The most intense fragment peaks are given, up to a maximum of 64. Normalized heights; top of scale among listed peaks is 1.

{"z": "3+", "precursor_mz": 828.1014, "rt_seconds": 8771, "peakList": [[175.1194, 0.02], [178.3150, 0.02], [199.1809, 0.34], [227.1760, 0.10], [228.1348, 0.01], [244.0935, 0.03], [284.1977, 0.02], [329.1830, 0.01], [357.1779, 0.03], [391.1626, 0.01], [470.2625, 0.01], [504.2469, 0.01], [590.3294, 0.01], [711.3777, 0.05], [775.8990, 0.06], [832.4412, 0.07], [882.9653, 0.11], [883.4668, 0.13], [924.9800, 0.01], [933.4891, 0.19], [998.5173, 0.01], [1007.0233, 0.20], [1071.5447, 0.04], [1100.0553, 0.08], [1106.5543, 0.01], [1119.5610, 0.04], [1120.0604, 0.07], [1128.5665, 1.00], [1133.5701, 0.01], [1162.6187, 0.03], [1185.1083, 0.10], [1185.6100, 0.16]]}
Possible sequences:
1. IIGGEFTTIENQPWFAAIYRR 99%
PTMs: none
Formula: C116H172N30O31
Theoretical neutral mass: 2481.2805 Da
Precursor mass error: +0.8 ppm
Matched intensity: 98%
Bond coverage: 12 of 20
From protein: Urokinase-type plasminogen activator (PLAU, P00749)
Observed mass: 2481.282 Da
Order not fixed by the main ion series: N11-Q12, P13-R20
Peak annotations:
1128.5665	y19²⁺
199.1809	a2
1007.0233	y16²⁺
933.4891	y15²⁺
1185.6100	y20²⁺ iso1
883.4668	y14²⁺ iso1
882.9653	y14²⁺
227.1760	b2
1185.1083	y20²⁺
1100.0553	y18²⁺
1120.0604	y19-NH3²⁺
832.4412	y13²⁺
775.8990	y12²⁺
711.3777	y11²⁺
1071.5447	y17²⁺
1119.5610	y19-H2O²⁺
357.1779	IEN internal
1162.6187	y9-NH3
244.0935	EN internal
175.1194	y1
284.1977	b3
391.1626	GGEF internal
470.2625	b5
998.5173	y16-NH3²⁺
590.3294	y9²⁺
924.9800	y15-NH3²⁺
228.1348	IGG internal

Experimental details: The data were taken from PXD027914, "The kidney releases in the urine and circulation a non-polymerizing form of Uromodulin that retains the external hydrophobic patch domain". Sample: Homo sapiens. Sample details: method: Orbitrap Fusion Lumos, trypsin digest, EThcD. Enzymatic digestion was performed using trypsin. Fragmentation type: HCD.